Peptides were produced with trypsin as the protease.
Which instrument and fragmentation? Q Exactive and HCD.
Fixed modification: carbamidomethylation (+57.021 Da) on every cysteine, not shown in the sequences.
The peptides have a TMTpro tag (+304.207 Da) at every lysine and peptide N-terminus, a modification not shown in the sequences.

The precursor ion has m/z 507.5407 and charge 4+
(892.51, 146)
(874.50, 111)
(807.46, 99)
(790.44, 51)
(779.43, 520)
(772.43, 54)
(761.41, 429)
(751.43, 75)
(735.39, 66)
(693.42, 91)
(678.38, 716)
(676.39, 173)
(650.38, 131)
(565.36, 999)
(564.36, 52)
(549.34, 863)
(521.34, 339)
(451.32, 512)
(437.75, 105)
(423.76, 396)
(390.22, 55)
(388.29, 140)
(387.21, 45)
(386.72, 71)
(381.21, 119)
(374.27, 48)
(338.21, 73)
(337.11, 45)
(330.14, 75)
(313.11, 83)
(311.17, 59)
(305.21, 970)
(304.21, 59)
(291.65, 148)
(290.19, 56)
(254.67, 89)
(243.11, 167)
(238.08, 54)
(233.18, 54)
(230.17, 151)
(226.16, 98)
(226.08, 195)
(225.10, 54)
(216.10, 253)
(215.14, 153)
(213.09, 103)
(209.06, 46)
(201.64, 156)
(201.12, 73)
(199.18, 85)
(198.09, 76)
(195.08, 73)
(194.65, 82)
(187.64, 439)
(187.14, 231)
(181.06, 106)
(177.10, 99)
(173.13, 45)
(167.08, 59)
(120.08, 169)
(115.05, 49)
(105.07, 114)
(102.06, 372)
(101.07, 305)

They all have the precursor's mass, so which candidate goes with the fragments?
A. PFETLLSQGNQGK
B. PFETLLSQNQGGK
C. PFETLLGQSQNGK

B - PFETLLSQNQGGK. Matched b and y ions: 8 for A, 10 for B and 7 for C.

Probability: 99%
Peak labels: immonium Q at 101.07, immonium E at 102.06, internal-GG at 115.05, immonium F at 120.08, internal-LS-CO at 173.13, internal-TL-CO at 187.14, internal-SQ-H2O at 198.09, internal-LS at 201.12, internal-TL at 215.14, internal-SQ at 216.10, y1++ at 226.16, internal-QN at 243.11, y2++ at 254.67, tag ion at 305.21, internal-SQN at 330.14, a1 at 374.27, y1 at 451.32, a2 at 521.34, b2 at 549.34, y3 at 565.36, a3 at 650.38, y4-NH3 at 676.39, b3 at 678.38, y4 at 693.42, a4 at 751.43, b4-H2O at 761.41, b4 at 779.43, y5-NH3 at 790.44, y5 at 807.46, b5-H2O at 874.50, b5 at 892.51